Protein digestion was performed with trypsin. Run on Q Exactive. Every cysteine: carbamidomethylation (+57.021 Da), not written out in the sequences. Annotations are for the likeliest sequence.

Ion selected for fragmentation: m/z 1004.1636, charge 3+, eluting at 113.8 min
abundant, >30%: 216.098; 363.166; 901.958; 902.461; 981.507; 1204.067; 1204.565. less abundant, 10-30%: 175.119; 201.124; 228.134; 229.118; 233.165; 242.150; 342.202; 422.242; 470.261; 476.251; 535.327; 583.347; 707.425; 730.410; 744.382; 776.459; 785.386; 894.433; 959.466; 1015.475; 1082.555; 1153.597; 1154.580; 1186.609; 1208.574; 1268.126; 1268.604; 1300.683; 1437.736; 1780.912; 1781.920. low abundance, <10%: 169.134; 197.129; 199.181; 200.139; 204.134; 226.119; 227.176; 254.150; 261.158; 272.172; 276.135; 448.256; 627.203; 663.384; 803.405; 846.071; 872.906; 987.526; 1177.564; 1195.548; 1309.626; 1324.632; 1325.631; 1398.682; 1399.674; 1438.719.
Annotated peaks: 175.119 y(1), 785.386 y(7), 981.507 y(9), 1082.555 y(10), 1153.597 y(11), 1437.736 y(14), 1780.912 y(17), 959.466 y(18)(2+), 1204.067 y(22)(2+), 1268.126 y(23)(2+), 1324.632 y(24)(2+), 216.098 b(2), 363.166 b(3), 476.251 b(4), 872.906 b(15)(2+), 1015.475 b(18)(2+), 1195.548 y(22)-NH3(2+), 342.202 b(6)-H2O(2+), 448.256 a(4), 627.203 PYNDD[+21.9819] internal, 1204.565 y(22)(2+) iso1, 1781.920 y(17) iso1
Top candidate: SQFIKPYNDDPFVGNLATPVSTSSFTR and a sodium ion in place of a proton (+21.982 Da), position not fixed by the fragments (90%)